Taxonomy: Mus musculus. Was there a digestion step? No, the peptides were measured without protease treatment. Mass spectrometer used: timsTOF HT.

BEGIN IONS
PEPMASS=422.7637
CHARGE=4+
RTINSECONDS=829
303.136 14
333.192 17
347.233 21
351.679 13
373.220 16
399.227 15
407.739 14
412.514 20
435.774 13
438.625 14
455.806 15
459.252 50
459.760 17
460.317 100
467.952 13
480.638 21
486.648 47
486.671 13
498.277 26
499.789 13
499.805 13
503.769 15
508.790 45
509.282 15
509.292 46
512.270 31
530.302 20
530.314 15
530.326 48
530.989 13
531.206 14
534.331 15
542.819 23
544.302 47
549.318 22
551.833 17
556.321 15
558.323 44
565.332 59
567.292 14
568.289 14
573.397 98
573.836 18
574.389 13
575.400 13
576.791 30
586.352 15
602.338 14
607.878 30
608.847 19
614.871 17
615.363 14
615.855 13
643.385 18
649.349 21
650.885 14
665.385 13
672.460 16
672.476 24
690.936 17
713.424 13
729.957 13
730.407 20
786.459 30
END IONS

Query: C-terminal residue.
K, that is, lysine.

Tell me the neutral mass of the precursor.
1687.026 Da, found by subtracting 1.00728 from the m/z and multiplying the difference by 4.

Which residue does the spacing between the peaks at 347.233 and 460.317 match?
It works out to 113.084, which fits leucine or isoleucine (L/I) (residue mass 113.084).

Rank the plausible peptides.
VMQRKSTGKVLLSLK - secure, 99%

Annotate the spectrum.
460.317	y4
573.397	y5
530.326	y14^3+
544.302	internal MQRK
486.648	y13^3+
509.292	b9^2+ iso1
508.790	b9^2+
558.323	b10^2+
786.459	y14-17^2+
549.318	b10-18^2+
347.233	y3
730.407	b6
643.385	b5
614.871	b11^2+
672.460	y6
499.789	b9-18^2+

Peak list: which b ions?
b5, b6, b9, b10 and b11.